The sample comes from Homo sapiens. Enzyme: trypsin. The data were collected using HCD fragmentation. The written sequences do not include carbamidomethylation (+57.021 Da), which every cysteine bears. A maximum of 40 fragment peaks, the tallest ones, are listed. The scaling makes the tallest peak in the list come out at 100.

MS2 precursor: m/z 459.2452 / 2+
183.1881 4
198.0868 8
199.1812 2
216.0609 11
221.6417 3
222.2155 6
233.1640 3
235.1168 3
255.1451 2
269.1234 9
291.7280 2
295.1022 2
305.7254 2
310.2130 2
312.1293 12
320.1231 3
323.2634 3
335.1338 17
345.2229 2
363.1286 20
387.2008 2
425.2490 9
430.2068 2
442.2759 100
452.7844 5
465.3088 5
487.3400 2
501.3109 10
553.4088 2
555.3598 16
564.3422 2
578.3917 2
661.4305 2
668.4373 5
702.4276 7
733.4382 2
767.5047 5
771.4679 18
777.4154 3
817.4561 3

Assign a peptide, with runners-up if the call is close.
[Carbamyl]-GDFIPGLR
Match probability: 99%

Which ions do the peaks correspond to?
216.0609 (b2), 221.6417 (y4 2+), 335.1338 (a3), 345.2229 (y3), 363.1286 (b3), 425.2490 (y4-NH3), 442.2759 (y4), 555.3598 (y5), 702.4276 (y6), 817.4561 (y7)